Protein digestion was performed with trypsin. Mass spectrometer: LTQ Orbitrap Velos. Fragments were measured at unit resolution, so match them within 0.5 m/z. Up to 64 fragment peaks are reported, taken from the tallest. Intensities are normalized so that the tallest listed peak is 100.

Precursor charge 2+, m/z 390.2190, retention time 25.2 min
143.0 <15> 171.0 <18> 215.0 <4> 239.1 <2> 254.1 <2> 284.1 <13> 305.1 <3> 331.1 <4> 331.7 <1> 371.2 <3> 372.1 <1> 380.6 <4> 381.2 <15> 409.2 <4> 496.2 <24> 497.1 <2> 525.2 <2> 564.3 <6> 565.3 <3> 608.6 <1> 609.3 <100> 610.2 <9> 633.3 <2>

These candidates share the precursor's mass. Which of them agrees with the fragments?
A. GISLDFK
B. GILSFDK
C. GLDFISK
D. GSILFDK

B.

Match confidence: 98%
Labelled peaks:
  409.2 y3+ +FDK
  496.2 y4+ +S
  609.3 y5+ +L
  305.1 y5++
  171.0 b2+ +GI
  284.1 b3+ +L
  371.2 b4+ +S
  633.3 b6+ +FD
  143.0 a2+
  381.2 prec-H2O++
  497.1 y4+ iso1
  610.2 y5+ iso1